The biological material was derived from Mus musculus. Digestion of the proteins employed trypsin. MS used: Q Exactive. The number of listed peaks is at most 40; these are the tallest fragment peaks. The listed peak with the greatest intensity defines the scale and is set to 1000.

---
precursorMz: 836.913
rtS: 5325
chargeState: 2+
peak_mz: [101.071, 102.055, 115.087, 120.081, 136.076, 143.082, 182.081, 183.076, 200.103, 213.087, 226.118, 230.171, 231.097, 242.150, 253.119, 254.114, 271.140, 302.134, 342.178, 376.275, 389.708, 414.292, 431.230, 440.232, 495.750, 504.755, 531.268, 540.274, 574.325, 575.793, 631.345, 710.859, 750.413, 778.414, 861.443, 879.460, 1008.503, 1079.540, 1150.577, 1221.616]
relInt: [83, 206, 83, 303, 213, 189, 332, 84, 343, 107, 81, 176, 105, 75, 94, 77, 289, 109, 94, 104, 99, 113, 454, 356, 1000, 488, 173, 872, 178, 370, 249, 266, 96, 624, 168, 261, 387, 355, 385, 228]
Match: (+229.16)-ALC(+57.02)GFTEAAAQAAY (prob. 99%)
Modifications: a TMT 6/10/11-plex tag on the N-terminus and carbamidomethylation on C3
Bond coverage: 11 of 13
Taxon: Mus musculus
Cleavage: one end was not made by the enzyme
Residues whose order the peaks leave open: A1-L2, Q11-A12
Peak assignments: imm Q = 101.071, imm E = 102.055, imm F = 120.081, imm Y = 136.076, y1 = 182.081, cleaved tag = 230.171, y2 = 253.119, int. AAQ = 271.140, int. TEA = 302.134, int. AAAQ = 342.178, b2 = 414.292, b3 = 574.325, b4 = 631.345, a5 = 750.413, b5 = 778.414, b6-18 = 861.443, b6 = 879.460, b7 = 1008.503, b8 = 1079.540, b9 = 1150.577, b10 = 1221.616